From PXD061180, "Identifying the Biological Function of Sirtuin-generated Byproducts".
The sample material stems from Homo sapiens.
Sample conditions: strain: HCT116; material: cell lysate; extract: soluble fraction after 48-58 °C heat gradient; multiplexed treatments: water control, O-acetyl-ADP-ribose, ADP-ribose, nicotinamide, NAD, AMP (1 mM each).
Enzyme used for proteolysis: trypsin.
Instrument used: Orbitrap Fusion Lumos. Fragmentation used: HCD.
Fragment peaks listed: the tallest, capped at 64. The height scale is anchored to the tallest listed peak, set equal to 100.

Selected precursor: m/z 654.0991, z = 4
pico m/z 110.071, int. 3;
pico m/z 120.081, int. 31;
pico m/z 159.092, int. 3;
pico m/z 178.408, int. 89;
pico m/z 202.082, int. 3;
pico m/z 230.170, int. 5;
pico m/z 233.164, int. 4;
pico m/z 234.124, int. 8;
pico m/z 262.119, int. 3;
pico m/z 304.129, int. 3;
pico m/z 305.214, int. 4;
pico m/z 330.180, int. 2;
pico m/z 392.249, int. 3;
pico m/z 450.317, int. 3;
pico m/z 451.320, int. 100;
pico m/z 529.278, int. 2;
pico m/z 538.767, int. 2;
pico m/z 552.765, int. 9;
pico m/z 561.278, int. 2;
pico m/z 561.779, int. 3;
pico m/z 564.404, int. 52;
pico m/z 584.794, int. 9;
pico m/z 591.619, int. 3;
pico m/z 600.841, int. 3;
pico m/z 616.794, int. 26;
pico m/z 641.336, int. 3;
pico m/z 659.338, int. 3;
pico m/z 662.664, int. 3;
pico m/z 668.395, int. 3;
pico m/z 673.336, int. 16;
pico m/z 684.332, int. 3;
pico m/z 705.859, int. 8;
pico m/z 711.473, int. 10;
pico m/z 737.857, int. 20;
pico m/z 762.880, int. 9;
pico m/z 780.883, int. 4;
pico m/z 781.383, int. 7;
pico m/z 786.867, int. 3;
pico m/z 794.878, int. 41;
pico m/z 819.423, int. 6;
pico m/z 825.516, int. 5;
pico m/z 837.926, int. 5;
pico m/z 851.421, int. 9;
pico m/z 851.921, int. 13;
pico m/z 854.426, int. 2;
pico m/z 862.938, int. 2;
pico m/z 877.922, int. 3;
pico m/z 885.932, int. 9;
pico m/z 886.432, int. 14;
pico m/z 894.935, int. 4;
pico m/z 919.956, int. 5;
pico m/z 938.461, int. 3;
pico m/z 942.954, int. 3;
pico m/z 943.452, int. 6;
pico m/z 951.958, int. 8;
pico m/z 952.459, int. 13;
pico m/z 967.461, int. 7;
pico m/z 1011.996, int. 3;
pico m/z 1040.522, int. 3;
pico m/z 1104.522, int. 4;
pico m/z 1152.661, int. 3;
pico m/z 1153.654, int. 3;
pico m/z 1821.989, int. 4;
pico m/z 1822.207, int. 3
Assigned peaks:
| m/z | ion |
|---|---|
| 451.320 | y1 |
| 564.404 | y2 |
| 711.473 | y3 |
| 825.516 | y4 |
| 392.249 | b1 |
| 781.383 | b4 |
| 967.461 | b5 |
| 1104.522 | b6 |
| 552.765 | b6^2 |
| 616.794 | b7^2 |
| 673.336 | b8^2 |
| 737.857 | b9^2 |
| 794.878 | b10^2 |
| 851.421 | b11^2 |
| 894.935 | b12^2 |
| 951.958 | b13^2 |
| 1040.522 | b6-CH4SO |
| 885.932 | b12-H2O^2 |
| 942.954 | b13-H2O^2 |
| 943.452 | b13-NH3^2 |
| 202.082 | int. SN |
| 234.124 | int. NF-CO |
| 262.119 | int. NF |
| 110.071 | immonium H |
| 120.081 | immonium F |
| 159.092 | immonium W |
| 305.214 | intact tag |
| 851.921 | b11^2+i |
| 886.432 | b12-H2O^2+i |
| 952.459 | b13^2+i |
Potential peptides: {"(tmtpro)-SM(ox)QNWHQLENLSNFIK(tmtpro)": "99%"}
Error: +0.3 ppm | Explained intensity: 67% | Bond coverage: 13 of 15 | Protein: Calponin-2 (CNN2, Q99439) | Protein's organism: Homo sapiens